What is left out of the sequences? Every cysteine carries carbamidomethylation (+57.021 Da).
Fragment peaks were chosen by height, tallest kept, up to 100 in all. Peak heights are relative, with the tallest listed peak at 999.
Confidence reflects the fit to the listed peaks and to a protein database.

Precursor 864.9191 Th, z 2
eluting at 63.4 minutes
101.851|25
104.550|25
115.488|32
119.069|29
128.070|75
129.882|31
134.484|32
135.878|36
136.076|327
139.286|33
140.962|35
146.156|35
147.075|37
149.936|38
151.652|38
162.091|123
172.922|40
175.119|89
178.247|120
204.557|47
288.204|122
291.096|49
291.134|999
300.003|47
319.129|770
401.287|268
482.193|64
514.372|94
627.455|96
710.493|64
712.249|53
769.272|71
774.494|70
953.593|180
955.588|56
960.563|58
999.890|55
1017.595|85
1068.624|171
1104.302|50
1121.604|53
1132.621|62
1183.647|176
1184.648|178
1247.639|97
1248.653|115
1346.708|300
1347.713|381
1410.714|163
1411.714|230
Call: [+26.0157]-YEYDDGWM[+15.9949]LIILR - 85%
Mods: an acetaldehyde adduct on the N-terminus and oxidation on M8 | Theoretical neutral mass: 1727.8229 Da | Error: +0.4 ppm | Share of listed intensity explained: 82% | Precursor neutral mass: 1727.824 Da | Order not fixed by the main ion series: Y1-E2
Ions assigned:
a2	291.134
b2	319.129
y11-CH4SO iso1	1347.713
immonium Y	136.076
y11-CH4SO	1346.708
y3	401.287
y11 iso1	1411.714
y8-CH4SO	953.593
y10-CH4SO iso1	1184.648
y10-CH4SO	1183.647
y9-CH4SO	1068.624
y11	1410.714
a1	162.091
y2	288.204
y10	1247.639
y5	627.455
y4	514.372
y1	175.119
y8	1017.595
b6	769.272
y6	774.494
b3	482.193
y6-CH4SO	710.493
y9	1132.621
y7	960.563
b5	712.249

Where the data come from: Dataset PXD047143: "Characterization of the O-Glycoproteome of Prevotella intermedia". organism=Prevotella intermedia ATCC 25611 = DSM 20706. Cells lysed and fractionated; SDS-PAGE into 12 gel segments, in-gel trypsin digestion; Dionex UHPLC with Orbitrap Fusion Lumos, FAIMS, HCD/CID/ETD/EThcD. Sample details: strain: ATCC 25611. Proteolytic enzyme: trypsin. MS instrument: Orbitrap Fusion Lumos.